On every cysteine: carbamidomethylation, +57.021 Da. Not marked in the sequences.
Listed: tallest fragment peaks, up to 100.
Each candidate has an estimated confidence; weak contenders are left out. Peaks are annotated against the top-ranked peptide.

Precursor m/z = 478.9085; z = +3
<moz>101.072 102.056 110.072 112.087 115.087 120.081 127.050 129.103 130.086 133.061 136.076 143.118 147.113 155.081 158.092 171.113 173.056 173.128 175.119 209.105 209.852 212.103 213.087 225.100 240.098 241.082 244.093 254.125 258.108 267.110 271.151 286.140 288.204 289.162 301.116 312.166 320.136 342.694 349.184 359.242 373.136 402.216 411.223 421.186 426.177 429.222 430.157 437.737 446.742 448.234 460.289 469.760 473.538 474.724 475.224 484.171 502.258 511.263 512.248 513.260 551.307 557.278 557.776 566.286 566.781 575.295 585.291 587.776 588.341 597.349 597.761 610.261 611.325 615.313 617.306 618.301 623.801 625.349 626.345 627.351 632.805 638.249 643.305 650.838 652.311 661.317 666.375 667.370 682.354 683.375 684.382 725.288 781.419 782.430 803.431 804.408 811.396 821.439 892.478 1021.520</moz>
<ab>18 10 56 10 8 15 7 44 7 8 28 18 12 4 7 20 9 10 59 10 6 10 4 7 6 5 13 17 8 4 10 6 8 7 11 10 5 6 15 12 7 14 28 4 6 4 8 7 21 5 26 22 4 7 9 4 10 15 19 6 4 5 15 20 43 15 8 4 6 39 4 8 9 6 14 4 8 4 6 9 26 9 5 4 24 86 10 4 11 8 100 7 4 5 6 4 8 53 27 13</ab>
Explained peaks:
- 684.382: y6
- 661.317: y12++
- 175.119: y1
- 110.072: imm. H
- 821.439: y7
- 566.781: y10-NH3++
- 597.349: y5
- 411.223: y7++
- 892.478: y8
- 632.805: y11++
- 460.289: y4
- 652.311: y12-H2O++
- 446.742: y8++
- 171.113: b2
- 566.286: y10-H2O++
- 101.072: imm. Q
- 143.118: a2
- 575.295: y10++
- 511.263: y9++
- 402.216: y7-H2O++
- 1021.520: y9
- 244.093: internal N(deam)Q
- 359.242: y3
- 301.116: internal GN(deam)Q
- 102.056: imm. E
- 666.375: y6-H2O
- 502.258: y9-H2O++
- 209.105: internal AH
- 112.087: imm. R-NH3
- 173.056: internal GN(deam)
- 430.157: internal GN(deam)QE
- 288.204: y2
- 623.801: y11-H2O++
- 258.108: internal QE
- 225.100: internal HS
- 437.737: y8-H2O++
- 373.136: internal N(deam)QE
- 158.092: y1-NH3
- 342.694: y6++
- 803.431: y7-H2O
- 240.098: internal QE-H2O
- 286.140: b3
- 804.408: y7-NH3
First choice: LGN(deam)QEAHSHTALR [99%]
Elemental formula: C59H95N21O21 | Cleavages seen: 12 of 12 | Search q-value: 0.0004 | Order not shown by the fragments: none

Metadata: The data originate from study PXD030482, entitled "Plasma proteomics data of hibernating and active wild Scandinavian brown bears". The biological material was derived from Ursus arctos arctos. Sample details: material: blood plasma (EDTA); extract: 50K MWCO filter permeate. The digesting enzyme was trypsin. Fragmentation: HCD; instrument: Q Exactive HF.